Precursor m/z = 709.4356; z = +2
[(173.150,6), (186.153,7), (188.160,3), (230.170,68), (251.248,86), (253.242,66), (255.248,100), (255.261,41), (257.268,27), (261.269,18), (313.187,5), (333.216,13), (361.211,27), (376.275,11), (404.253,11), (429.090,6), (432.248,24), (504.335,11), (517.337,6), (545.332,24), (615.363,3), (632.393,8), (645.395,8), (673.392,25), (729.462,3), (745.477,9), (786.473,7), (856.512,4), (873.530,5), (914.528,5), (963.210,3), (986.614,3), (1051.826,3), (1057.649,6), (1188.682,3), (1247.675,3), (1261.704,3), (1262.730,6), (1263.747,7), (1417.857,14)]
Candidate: [TMT6plex]-MALQLQQK[TMT6plex]
Conf.: 99%
Other possibilities: -
Chemical formula: C57[13C]8H114N14[15N]2O16S | Bond coverage: 7 of 7 | Protein: Fibrinogen gamma chain (A0A3Q2FUE5) | Taxon: Cyprinodon variegatus | Precursor neutral mass: 1416.857 Da
Fragment assignments:
m/z 230.17: cleaved tag
m/z 313.19: ALQ internal
m/z 333.22: a1
m/z 361.21: b1
m/z 376.28: y1
m/z 404.25: a2
m/z 432.25: b2
m/z 504.34: y2
m/z 517.34: a3
m/z 545.33: b3
m/z 615.36: y3-NH3
m/z 632.39: y3
m/z 645.40: a4
m/z 673.39: b4
m/z 745.48: y4
m/z 786.47: b5
m/z 856.51: y5-NH3
m/z 873.53: y5
m/z 914.53: b6
m/z 986.61: y6
m/z 1057.65: y7
m/z 1417.86: parent

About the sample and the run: Sample organism: Cyprinodon variegatus. Experimental condition: run type: fraction series; material: liver; sex: male; TMT mix: 5 ethinyl estradiol 100 ng/L pools and 5 solvent control (DMSO) pools; time: 7 days exposure. Digestion: trypsin. The peptides were measured on LTQ Orbitrap Elite.